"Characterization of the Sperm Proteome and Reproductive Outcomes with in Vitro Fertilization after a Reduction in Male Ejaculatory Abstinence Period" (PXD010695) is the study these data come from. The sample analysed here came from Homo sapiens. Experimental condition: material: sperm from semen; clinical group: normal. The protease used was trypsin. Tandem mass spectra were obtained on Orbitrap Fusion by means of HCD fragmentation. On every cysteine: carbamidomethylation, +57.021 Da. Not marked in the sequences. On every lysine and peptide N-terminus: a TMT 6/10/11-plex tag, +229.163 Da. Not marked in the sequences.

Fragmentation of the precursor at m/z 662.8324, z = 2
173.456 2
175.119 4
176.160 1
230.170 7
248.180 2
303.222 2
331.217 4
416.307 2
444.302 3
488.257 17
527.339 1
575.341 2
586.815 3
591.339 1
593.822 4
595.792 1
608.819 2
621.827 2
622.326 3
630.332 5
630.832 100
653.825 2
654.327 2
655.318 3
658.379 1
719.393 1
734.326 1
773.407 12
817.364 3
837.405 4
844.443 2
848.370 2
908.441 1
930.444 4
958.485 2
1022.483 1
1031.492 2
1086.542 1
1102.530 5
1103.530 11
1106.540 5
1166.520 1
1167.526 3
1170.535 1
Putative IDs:
#1 TLM(ox)MDANQR: very likely, 95%
PTMs: oxidation on M3; Chemical formula: C50[13C]4H94N15[15N]O18S2; Precursor error: +1.8 ppm; Cleavages seen: 7 of 8; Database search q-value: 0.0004; Observed mass: 1323.650 Da
Assigned peaks: y1 (175.119) | y4 (488.257) | y6 (734.326) | b1 (331.217) | b2 (444.302) | b3 (591.339) | b5 (837.405) | b6 (908.441) | b7 (1022.483) | y7-64 (817.364) | y8-64 (930.444) | b3-64 (527.339) | b4-64 (658.379) | b5-64 (773.407) | b6-64 (844.443) | b7-64 (958.485) | b8-64 (1086.542) | a1 (303.222) | a2 (416.307) | p-64^2+ (630.832) | p-18^2+ (653.825) | whole tag (230.170) | p-18^2+ 13C (654.327)